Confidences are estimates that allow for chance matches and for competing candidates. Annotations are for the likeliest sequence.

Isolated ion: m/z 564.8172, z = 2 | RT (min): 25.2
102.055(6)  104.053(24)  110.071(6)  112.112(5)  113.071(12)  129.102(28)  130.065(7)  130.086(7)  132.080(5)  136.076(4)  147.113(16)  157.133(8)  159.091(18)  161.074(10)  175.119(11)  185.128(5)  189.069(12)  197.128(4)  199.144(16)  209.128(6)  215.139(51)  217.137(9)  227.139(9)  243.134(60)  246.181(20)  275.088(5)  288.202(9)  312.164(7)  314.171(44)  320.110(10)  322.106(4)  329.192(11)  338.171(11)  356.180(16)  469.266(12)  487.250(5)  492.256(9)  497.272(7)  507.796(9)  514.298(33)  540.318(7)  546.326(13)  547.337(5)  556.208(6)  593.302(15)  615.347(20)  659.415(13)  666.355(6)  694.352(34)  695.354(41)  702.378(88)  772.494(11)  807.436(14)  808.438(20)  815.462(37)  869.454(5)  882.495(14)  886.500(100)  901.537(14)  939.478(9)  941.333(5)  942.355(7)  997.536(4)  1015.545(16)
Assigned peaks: [(175.119, "y1"), (288.202, "y2"), (514.298, "y4"), (702.378, "y6"), (815.462, "y7"), (886.500, "y8"), (1015.545, "y9"), (243.134, "b2"), (314.171, "b3"), (497.272, "y4-NH3"), (997.536, "y9-H2O"), (215.139, "a2"), (157.133, "int AL-CO"), (185.128, "int AL"), (102.055, "imm E")]
Proposed peptide: LEALSTPELR, probability 0.99
Modifications: none
Precursor error: +1.1 ppm
Bond coverage: 7 of 9
Source protein: Carbamoyl phosphate synthase large chain (carB, B2UPH5)
Likely interfering peptide: GMMLTTYPGR/2 at m/z 563.77, with b2 189.069, b3 320.110, y3 329.192, y4 492.256, y5 593.302, y6 694.352, y7 807.436

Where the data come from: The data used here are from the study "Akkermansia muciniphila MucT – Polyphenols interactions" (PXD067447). The analysed material came from Akkermansia muciniphila ATCC BAA-835. Experimental condition: strain: MucT (ATCC BAA-835); material: cells; medium: basal medium; treatment: vehicle control; time: 12 h. The sample was digested using trypsin. Acquisition details: instrument Orbitrap Exploris 480, fragmentation HCD.